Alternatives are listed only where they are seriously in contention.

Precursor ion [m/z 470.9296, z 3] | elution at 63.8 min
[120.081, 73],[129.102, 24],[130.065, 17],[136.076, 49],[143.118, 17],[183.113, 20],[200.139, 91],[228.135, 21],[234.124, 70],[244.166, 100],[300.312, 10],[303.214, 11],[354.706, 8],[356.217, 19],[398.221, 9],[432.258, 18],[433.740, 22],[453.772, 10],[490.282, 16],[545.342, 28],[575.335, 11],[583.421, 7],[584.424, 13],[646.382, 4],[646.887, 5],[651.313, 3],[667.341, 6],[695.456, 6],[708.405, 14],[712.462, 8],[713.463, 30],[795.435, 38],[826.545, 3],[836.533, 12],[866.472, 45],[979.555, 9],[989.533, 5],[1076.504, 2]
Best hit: NFGLIASYLERK
ID confidence: confident
PTMs: none | Elemental formula: C65H103N17O18 | Calculated mass: 1409.7667 Da | Precursor error: +0.2 ppm | Explained intensity: 52% | Protein's organism: Mus musculus | Measured neutral mass: 1409.767 Da
Fragment matches:
| m/z | ion |
|---|---|
| 120.08 | imm(F) |
| 234.12 | a2 |
| 136.08 | imm(Y) |
| 866.47 | y7 |
| 795.44 | y6 |
| 545.34 | y4 |
| 129.10 | y1-H2O |
| 433.74 | y7^2+ |
| 432.26 | y3 |
| 490.28 | y8^2+ |
| 708.41 | y5 |
| 303.21 | y2 |
| 575.34 | y10^2+ |
| 398.22 | y6^2+ |
| 979.56 | y8 |
| 354.71 | y5^2+ |

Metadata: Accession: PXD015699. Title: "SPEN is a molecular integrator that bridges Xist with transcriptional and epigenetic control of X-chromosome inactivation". Taxonomy: Mus musculus. Digest: trypsin. Fragment spectra were generated by HCD and measured on Q Exactive HF-X.